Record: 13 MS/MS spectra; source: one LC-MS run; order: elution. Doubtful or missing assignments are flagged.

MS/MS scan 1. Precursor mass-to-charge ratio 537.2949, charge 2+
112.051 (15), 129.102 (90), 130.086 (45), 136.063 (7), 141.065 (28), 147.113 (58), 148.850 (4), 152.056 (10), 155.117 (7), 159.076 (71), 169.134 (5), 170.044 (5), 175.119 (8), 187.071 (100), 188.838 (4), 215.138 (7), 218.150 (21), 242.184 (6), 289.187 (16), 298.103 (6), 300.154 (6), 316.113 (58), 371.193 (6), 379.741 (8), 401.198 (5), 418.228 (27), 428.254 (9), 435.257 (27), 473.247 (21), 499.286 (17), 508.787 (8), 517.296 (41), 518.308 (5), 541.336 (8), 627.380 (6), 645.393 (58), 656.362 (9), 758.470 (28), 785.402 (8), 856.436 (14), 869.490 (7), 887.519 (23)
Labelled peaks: 147.113 [y1], 218.150 [y2], 289.187 [y3], 418.228 [y4], 517.296 [y5], 645.393 [y6], 758.470 [y7], 379.741 [y7++], 887.519 [y8], 508.787 [y9++], 187.071 [b2], 316.113 [b3], 656.362 [b6], 785.402 [b7], 856.436 [b8], 129.102 [y1-H2O], 130.086 [y1-NH3], 401.198 [y4-NH3], 499.286 [y5-H2O], 627.380 [y6-H2O], 435.257 [y8-H2O++], 298.103 [b3-H2O], 159.076 [a2], 242.184 [internal IK], 300.154 [internal VEA], 371.193 [internal VEAA]
Candidates, best first:
#1 GEEIKVEAAK (high, 99%)
PTMs: none; Backbone bonds with an ion: 9 of 9; Protein: Histone-like DNA-binding protein (HU) (hup, Q1LHG6); Position in protein: 67-76; Taxon: Cupriavidus metallidurans; Residues whose order the peaks leave open: none

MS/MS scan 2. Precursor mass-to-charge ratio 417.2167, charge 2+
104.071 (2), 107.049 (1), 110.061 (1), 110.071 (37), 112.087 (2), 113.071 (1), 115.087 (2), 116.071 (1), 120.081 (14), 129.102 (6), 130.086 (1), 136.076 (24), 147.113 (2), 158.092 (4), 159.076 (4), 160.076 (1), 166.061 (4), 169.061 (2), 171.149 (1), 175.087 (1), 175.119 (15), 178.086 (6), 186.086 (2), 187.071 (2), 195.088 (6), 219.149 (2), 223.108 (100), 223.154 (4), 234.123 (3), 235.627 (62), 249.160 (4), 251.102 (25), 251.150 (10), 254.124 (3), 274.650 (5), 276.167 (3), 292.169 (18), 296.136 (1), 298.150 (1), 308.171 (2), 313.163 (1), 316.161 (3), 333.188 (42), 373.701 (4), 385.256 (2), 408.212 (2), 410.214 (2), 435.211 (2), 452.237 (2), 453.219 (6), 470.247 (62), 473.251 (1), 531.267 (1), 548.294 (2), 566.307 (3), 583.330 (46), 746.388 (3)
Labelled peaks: 175.119 [y1], 276.167 [y2], 333.188 [y3], 470.247 [y4], 235.627 [y4++], 583.330 [y5], 292.169 [y5++], 746.388 [y6], 373.701 [y6++], 251.102 [b2], 158.092 [y1-NH3], 316.161 [y3-NH3], 452.237 [y4-H2O], 453.219 [y4-NH3], 566.307 [y5-NH3], 223.108 [a2], 408.212 [precursor-H2O++], 159.076 [internal GT], 195.088 [internal HG], 223.154 [internal LH-CO], 251.150 [internal LH], 296.136 [internal HGT], 308.171 [internal LHG], 110.071 [Imm-H], 112.087 [Imm-R-NH3], 136.076 [Imm-Y]
Candidates, best first:
#1 SYLHGTR (high, 99%)
PTMs: none; Backbone bonds with an ion: 6 of 6; Protein: Elongation factor Ts (tsf, Q1LNF7); Position in protein: 152-158; Taxon: Cupriavidus metallidurans; Residues whose order the peaks leave open: none

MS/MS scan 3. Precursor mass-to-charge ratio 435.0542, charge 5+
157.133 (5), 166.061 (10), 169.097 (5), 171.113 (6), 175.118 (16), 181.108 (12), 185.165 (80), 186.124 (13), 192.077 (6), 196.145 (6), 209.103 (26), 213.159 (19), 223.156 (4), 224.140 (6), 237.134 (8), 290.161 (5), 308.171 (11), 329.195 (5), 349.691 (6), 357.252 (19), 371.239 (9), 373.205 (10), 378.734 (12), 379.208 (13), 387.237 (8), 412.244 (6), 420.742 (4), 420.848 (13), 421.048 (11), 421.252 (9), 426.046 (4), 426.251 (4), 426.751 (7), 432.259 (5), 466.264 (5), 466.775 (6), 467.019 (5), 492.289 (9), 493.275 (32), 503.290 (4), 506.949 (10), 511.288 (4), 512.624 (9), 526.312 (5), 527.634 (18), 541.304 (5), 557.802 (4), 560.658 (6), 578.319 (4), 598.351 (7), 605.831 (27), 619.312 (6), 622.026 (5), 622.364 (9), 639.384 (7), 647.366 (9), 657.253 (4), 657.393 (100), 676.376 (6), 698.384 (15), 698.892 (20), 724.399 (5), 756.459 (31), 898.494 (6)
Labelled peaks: 175.118 [y1], 387.237 [y6++], 493.275 [y8++], 605.831 [y10++], 698.384 [y12++], 527.634 [y13+++], 560.658 [y14+++], 598.351 [y15+++], 622.026 [y16+++], 420.848 [y18^5], 209.103 [b2], 308.171 [b3], 379.208 [b4], 492.289 [b5], 290.161 [b3-H2O], 181.108 [a2], 371.239 [internal K[Carbamidomethyl]GK], 421.252 [internal HVAL], 421.048 [y18^5 M+1], 622.364 [y16+++ M+1], 698.892 [y12++ M+1]
Candidates, best first:
#1 AHVALVK[Carbamidomethyl]GKPQPDRETLVR (low, 55%)
#2 AHVALVKGK[Carbamidomethyl]PQPDRETLVR (very low, 15%)
These differ only in where the modification sits.

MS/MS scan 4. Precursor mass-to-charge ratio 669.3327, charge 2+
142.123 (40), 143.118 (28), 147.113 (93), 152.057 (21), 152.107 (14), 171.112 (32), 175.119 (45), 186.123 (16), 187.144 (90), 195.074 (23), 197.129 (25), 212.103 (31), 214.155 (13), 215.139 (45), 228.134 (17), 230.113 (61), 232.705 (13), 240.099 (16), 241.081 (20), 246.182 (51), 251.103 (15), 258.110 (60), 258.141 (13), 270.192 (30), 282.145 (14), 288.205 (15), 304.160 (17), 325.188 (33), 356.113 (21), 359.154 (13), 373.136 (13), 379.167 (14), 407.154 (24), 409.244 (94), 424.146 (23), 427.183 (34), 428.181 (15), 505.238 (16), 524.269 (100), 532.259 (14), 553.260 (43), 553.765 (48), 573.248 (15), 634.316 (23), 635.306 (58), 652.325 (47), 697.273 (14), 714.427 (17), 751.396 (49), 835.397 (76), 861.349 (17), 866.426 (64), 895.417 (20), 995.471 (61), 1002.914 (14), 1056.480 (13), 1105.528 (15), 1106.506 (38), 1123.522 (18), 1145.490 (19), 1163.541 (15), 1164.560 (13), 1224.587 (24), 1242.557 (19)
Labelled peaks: 147.113 [y1], 246.182 [y2], 409.244 [y3], 524.269 [y4], 652.325 [y5], 751.396 [y6], 866.426 [y7], 995.471 [y8], 1123.522 [y9], 1224.587 [y10], 215.139 [b2], 635.306 [y5-NH3], 1105.528 [y9-H2O], 1106.506 [y9-NH3], 553.260 [y9-H2O++], 197.129 [b2-H2O], 325.188 [b3-H2O], 187.144 [a2], 212.103 [internal TQ-H2O], 228.134 [internal VQ], 230.113 [internal TQ], 240.099 [internal QE-H2O], 258.110 [internal QE], 359.154 [internal TQE], 373.136 [internal QED], 407.154 [internal QN[Deamidated]Y], 553.765 [y9-H2O++ M+1]
Candidates, best first:
#1 ITQEDVQN[Deamidated]YVK (high, 99%)
PTMs: deamidation on N8; Backbone bonds with an ion: 10 of 10; Protein: Acetyltransferase component of pyruvate dehydrogenase complex (aceF, Q1LP43); Position in protein: 279-289; Taxon: Cupriavidus metallidurans; Residues whose order the peaks leave open: none

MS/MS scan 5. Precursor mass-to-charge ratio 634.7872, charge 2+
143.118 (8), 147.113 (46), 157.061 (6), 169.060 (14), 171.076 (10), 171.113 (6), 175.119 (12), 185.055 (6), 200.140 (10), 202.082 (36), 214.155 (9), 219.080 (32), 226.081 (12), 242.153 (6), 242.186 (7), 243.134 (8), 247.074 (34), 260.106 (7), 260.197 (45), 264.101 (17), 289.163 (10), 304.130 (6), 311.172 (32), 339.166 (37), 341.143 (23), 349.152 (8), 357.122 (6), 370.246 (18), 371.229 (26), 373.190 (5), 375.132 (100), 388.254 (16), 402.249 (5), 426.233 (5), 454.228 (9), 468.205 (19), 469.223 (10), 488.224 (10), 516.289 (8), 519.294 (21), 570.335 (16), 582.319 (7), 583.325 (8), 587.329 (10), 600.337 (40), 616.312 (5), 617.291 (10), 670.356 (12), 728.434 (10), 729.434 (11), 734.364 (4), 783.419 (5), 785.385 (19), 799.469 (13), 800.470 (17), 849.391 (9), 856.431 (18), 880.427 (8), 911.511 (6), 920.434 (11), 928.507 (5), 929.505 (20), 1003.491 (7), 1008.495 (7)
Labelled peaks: 175.119 [y1], 289.163 [y3], 402.249 [y4], 516.289 [y5], 587.329 [y6], 734.364 [y7], 849.391 [y8], 920.434 [y9], 202.082 [b2], 349.152 [b3], 856.431 [y9-CH4SO], 185.055 [b2-NH3]
Candidates, best first:
#1 SNFADM[Oxidation]ANIGGR (fairly high, 90%)
PTMs: oxidation on M6; Backbone bonds with an ion: 9 of 11; Protein: Probable cytosol aminopeptidase (pepA, Q1LJJ6); Position in protein: 444-455; Taxon: Cupriavidus metallidurans; Residues whose order the peaks leave open: S1-N2

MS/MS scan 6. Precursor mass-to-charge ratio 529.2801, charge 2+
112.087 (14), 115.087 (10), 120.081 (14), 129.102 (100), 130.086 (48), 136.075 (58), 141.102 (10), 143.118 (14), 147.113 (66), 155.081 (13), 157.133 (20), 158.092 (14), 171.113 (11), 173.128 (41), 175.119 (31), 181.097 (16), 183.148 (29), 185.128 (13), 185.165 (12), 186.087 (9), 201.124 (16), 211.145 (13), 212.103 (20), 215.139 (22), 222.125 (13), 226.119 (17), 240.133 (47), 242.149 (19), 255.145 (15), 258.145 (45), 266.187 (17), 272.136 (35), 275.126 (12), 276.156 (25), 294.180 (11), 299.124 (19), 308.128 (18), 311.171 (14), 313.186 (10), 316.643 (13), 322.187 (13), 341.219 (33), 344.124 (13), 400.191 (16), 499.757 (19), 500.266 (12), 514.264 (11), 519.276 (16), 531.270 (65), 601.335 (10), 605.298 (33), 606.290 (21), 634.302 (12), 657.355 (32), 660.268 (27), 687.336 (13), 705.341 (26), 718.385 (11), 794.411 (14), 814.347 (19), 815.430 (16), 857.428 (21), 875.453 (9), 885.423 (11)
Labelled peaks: 147.113 [y1], 276.156 [y2], 519.276 [y5], 634.302 [y6], 705.341 [y7], 875.453 [y9], 240.133 [b3], 129.102 [y1-H2O], 130.086 [y1-NH3], 258.145 [y2-H2O], 687.336 [y7-H2O], 857.428 [y9-H2O], 222.125 [b3-H2O], 242.149 [internal GIA]
Candidates, best first:
#1 S[Dehydrated]LGIADGSVEK (low, 60%)

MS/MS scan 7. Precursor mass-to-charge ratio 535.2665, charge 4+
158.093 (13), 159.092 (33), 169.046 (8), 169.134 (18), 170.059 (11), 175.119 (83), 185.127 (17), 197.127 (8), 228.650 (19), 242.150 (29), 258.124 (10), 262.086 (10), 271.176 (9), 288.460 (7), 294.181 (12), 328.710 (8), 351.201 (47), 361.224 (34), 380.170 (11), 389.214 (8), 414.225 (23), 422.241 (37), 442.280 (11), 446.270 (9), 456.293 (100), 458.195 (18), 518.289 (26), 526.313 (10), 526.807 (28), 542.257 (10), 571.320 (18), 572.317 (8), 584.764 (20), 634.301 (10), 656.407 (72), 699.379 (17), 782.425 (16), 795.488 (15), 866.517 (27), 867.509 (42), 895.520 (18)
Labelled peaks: 175.119 [y1], 456.293 [y4], 228.650 [y4++], 571.320 [y5], 699.379 [y6], 458.195 [b7++], 584.764 [b10++], 634.301 [b11++], 158.093 [y1-NH3], 271.176 [y2-NH3]
Candidates, best first:
#1 KC[Carbamidomethyl]HLN[Deamidated]TC[Carbamidomethyl]PVGVATQDPALR (fairly high, 85%)
PTMs: carbamidomethylation on C2, deamidation on N5 and carbamidomethylation on C7; Backbone bonds with an ion: 7 of 18; Protein: Glutamate synthase [NADPH] large chain (gltB, Q1LI91); Position in protein: 1226-1244; Taxon: Cupriavidus metallidurans; Residues whose order the peaks leave open: K1-C7, P8-G10, A12-T13, P16-L18

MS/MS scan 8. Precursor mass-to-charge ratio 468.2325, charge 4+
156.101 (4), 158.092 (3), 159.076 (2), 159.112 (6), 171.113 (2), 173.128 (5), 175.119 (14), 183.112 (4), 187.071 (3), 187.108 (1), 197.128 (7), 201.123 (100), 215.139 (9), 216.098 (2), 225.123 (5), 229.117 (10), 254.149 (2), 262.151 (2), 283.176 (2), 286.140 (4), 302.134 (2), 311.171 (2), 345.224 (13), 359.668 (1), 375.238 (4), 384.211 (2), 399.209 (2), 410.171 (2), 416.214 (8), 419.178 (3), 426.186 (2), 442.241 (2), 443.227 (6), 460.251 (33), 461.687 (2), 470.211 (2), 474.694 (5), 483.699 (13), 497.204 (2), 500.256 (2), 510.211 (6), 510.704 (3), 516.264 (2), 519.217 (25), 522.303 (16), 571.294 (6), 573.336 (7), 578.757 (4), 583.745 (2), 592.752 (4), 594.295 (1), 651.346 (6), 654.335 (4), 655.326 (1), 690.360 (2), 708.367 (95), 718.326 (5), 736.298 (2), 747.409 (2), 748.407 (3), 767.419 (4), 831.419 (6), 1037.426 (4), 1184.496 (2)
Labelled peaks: 175.119 [y1], 345.224 [y3], 460.251 [y4], 573.336 [y5], 187.071 [b2], 736.298 [b7], 419.178 [b8++], 483.699 [b9++], 1037.426 [b10], 519.217 [b10++], 1184.496 [b11], 592.752 [b11++], 158.092 [y1-NH3], 442.241 [y4-H2O], 443.227 [y4-NH3], 410.171 [b8-H2O++], 474.694 [b9-H2O++], 510.211 [b10-H2O++], 583.745 [b11-H2O++], 159.076 [a2], 286.140 [internal IN[Deamidated]G], 302.134 [internal TEA]
Candidates, best first:
#1 GETHSSHTEAFIIN[Deamidated]GLR (fairly high, 90%)
PTMs: deamidation on N14; Backbone bonds with an ion: 10 of 16; Protein: GCN5-related N-acetyltransferase (Rmet_4740, Q1LE24); Position in protein: 26-42; Taxon: Cupriavidus metallidurans; Residues whose order the peaks leave open: G1-E2, T3-H7, G15-L16

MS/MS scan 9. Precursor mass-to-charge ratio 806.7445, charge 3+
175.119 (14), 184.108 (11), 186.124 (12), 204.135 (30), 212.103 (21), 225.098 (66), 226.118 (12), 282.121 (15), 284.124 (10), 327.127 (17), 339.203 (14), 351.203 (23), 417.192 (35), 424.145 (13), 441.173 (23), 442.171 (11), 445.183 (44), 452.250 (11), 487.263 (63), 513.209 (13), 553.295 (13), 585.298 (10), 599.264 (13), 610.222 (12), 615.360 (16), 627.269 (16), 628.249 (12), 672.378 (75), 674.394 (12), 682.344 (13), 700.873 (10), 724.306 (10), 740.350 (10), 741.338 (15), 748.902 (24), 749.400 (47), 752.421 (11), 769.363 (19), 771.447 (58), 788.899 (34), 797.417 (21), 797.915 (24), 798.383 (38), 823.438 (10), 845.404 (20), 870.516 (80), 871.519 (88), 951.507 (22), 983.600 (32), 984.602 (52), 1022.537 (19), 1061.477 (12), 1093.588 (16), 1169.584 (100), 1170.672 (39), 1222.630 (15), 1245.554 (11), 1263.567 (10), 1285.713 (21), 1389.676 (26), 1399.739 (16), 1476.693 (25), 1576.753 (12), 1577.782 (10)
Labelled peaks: 175.119 [y1], 615.360 [y5], 752.421 [y6], 823.438 [y7], 951.507 [y9], 1022.537 [y10], 1093.588 [y11], 1222.630 [y12], 1576.753 [y16], 788.899 [y16++], 339.203 [b4-H2O]
Candidates, best first:
#1 IATAVQAGEPDAAEAAGAAHVQNVR at M+1 (fairly high, 90%)
PTMs: none; Backbone bonds with an ion: 9 of 24; Protein: Transcriptional regulator, GntR family (Rmet_4615, Q1LEE9); Position in protein: 224-248; Taxon: Cupriavidus metallidurans; Residues whose order the peaks leave open: I1-E9, P10-A13, G17-A18, V21-V24

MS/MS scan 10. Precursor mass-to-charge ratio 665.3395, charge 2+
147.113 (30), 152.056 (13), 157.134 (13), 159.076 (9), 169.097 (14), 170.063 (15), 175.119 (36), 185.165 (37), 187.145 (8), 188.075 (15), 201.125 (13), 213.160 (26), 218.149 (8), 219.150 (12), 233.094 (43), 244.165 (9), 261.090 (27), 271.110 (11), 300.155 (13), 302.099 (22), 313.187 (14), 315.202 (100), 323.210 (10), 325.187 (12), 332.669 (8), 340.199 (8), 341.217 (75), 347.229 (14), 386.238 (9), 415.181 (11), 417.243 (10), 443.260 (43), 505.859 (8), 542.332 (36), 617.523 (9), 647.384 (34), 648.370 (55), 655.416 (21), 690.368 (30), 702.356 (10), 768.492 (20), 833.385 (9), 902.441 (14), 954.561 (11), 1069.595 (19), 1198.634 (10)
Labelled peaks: 147.113 [y1], 218.149 [y2], 315.202 [y3], 386.238 [y4], 443.260 [y5], 542.332 [y6], 655.416 [y7], 768.492 [y8], 954.561 [y10], 1069.595 [y11], 1198.634 [y12], 261.090 [b2], 201.125 [y2-NH3], 233.094 [a2], 169.097 [internal AP], 185.165 [internal LV-CO], 213.160 [internal LV], 300.155 [internal GEI], 302.099 [internal EDG], 325.187 [internal VGAP], 341.217 [internal LVGA], 415.181 [internal DGEI]
Candidates, best first:
#1 MEDGEILVGAPAK (high, 99%)
PTMs: none; Backbone bonds with an ion: 11 of 12; Protein: Chaperone protein DnaK (dnaK, O33522); Position in protein: 43-55; Taxon: Cupriavidus metallidurans; Residues whose order the peaks leave open: G4-E5

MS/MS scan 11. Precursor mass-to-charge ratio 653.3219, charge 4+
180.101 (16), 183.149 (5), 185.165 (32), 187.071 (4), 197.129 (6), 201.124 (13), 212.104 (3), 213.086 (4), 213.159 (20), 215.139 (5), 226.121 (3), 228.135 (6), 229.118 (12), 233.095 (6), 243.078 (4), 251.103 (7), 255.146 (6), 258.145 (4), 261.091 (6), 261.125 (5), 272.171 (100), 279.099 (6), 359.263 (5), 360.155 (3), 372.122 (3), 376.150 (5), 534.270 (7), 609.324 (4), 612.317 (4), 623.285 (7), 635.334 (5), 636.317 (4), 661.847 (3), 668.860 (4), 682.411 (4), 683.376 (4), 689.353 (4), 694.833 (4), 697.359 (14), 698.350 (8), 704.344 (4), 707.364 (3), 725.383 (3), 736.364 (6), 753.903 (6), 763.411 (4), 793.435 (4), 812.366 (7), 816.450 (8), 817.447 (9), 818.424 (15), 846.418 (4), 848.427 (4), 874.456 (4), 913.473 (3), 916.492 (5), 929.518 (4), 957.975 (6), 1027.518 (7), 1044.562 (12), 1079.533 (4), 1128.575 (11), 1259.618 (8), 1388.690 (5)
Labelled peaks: 272.171 [y2], 534.270 [y4], 812.366 [y6], 623.285 [b6], 736.364 [b7], 661.847 [b12++], 697.359 [b13++], 753.903 [b14++], 818.424 [b15++], 255.146 [y2-NH3], 360.155 [internal FDP]
Candidates, best first:
#1 GLEN[Deamidated]AHILRPGYAIEYDYFDPR (medium, 80%)

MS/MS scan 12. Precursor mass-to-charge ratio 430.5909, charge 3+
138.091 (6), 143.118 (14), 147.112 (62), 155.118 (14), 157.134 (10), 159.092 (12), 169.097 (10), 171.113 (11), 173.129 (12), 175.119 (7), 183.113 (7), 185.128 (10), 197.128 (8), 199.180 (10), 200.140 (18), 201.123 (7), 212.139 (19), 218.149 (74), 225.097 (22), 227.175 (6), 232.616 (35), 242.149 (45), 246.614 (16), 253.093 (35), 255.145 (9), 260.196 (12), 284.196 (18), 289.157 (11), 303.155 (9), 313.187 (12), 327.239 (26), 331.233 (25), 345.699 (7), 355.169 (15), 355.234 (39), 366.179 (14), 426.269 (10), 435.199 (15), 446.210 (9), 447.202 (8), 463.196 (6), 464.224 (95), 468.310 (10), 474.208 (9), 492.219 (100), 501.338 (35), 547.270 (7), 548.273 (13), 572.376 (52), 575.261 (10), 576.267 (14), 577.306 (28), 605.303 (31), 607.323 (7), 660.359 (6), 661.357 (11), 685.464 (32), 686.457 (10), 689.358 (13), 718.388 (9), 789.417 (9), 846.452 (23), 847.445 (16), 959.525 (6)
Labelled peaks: 147.112 [y1], 218.149 [y2], 331.233 [y3], 501.338 [y5], 572.376 [y6], 685.464 [y7], 492.219 [b5], 246.614 [b5++], 605.303 [b6], 303.155 [b6++], 718.388 [b7], 789.417 [b8], 846.452 [b9], 959.525 [b10], 200.140 [y2-H2O], 201.123 [y2-NH3], 474.208 [b5-H2O], 464.224 [a5], 577.306 [a6], 143.118 [internal GL-CO], 157.134 [internal LA-CO], 171.113 [internal GL], 185.128 [internal LA], 199.180 [internal IL-CO], 227.175 [internal IL], 242.149 [internal LAG], 284.196 [internal GLI], 355.234 [internal ILAG], 435.199 [internal SID[Dehydrated]H]
Candidates, best first:
#1 GSID[Dehydrated]HILAGLIAK (low, 45%)
#2 GS[Dehydrated]IDHILAGLIAK (low, 40%)
These differ only in where the modification sits.
Protein: Periplasmic tricarboxylate binding receptor (TctC) (tctC, Q1LHF5); Position in protein: 162-174; Taxon: Cupriavidus metallidurans

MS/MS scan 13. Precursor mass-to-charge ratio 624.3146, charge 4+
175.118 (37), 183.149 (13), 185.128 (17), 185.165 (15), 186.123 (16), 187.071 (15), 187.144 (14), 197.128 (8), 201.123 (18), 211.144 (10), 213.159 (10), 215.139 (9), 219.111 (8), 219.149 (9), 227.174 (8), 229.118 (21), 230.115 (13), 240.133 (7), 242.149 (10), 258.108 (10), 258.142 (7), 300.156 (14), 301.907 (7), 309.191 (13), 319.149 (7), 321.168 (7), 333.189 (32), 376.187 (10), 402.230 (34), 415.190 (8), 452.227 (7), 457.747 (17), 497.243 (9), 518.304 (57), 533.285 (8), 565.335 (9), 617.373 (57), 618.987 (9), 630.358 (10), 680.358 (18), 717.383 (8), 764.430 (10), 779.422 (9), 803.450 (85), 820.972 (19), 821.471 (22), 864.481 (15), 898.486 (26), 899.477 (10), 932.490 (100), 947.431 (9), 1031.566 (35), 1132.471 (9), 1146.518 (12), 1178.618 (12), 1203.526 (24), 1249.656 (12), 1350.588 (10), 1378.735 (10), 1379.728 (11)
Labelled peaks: 175.118 [y1], 333.189 [y3], 518.304 [y4], 617.373 [y5], 309.191 [y5++], 803.450 [y6], 402.230 [y6++], 932.490 [y7], 1031.566 [y8], 1178.618 [y9], 1249.656 [y10], 1378.735 [y11], 258.142 [b3], 457.747 [y7-H2O++], 240.133 [b3-H2O], 201.123 [internal EV-CO], 219.111 [internal AF], 229.118 [internal EV], 300.156 [internal VEA], 376.187 [internal FVE], 1379.728 [y11 M+1]
Candidates, best first:
#1 LGSSTTFGHEVEAFVEWVK[Carbamidomethyl]ASR (fairly high, 90%)
PTMs: carbamidomethylation on K19; Backbone bonds with an ion: 11 of 21; Protein: Hydroxyacid dehydrogenase (ybiC, Q1LMV9); Position in protein: 283-304; Taxon: Cupriavidus metallidurans; Residues whose order the peaks leave open: L1-S3, S4-V11, A20-S21

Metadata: Source organism: Cupriavidus metallidurans CH34. The sample: medium: Tris-buffered mineral salt medium with sodium gluconate. The peptides come from proteins digested with trypsin. Instrument: Orbitrap Exploris 480; fragmentation: HCD.